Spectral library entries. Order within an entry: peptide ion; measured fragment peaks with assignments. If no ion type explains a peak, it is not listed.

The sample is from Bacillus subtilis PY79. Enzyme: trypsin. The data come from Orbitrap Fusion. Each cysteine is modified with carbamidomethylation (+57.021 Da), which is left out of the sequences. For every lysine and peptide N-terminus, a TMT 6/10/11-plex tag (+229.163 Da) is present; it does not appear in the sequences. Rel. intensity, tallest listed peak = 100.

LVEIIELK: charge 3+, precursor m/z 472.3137
102.055	4	imm. E
215.140	3	internal-EI-CO
230.171	33	tag ion
243.135	2	internal-EI
315.260	7	a1
343.255	19	b1
376.277	46	y1
414.329	3	a2
442.324	20	b2
489.361	37	y2
543.372	11	a3
571.367	100	b3
600.393	9	y3-H2O
618.404	31	y3
656.456	9	a4
666.441	1	b4-H2O
684.451	48	b4
731.488	6	y4
769.541	1	a5
797.535	9	b5
898.582	1	a6
926.577	5	b6
Confidence: 0.99

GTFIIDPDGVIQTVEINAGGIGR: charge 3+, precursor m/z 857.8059
101.071	3	imm. Q
120.081	13	imm. F
175.119	8	y1
185.093	3	internal-DP-CO
201.124	8	internal-TV
213.088	5	internal-DP
229.119	15	internal-ID
230.171	21	tag ion
232.141	4	y2
270.109	14	internal-PDG
369.178	7	internal-PDGV
388.240	5	b2
459.269	5	y5
507.314	6	a3
530.307	5	y6
535.309	25	b3
620.399	9	a4
627.321	3	y7-NH3
644.350	13	y7
648.394	41	b4
757.434	17	y8
761.478	23	b5
868.468	4	y9-H2O
876.505	100	b6
886.476	30	y9
985.544	20	y10
1086.592	24	y11
1088.585	4	b8
1145.605	24	b9
1196.639	5	y12-H2O
1197.626	9	y12-NH3
1214.651	19	y12
1244.676	10	b10
1327.734	10	y13
Confidence: 0.99

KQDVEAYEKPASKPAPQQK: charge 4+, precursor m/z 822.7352
230.171	100	tag ion
376.277	16	y1
504.336	18	y2
587.430	10	b1
613.388	9	internal-KPAS
632.392	4	y3
729.448	72	y4
781.476	5	internal-PASKPA
800.484	7	y5
830.514	64	b3
897.537	51	y6
1030.636	9	a5
1058.625	31	b5
1129.667	13	b6
1421.771	14	b8
1509.914	37	y10
1751.032	11	a9
1779.027	19	b9
1867.178	11	y11
1996.222	8	y12
2374.379	24	b13-NH3
2531.506	25	a15
2559.497	6	b15
Confidence: 0.99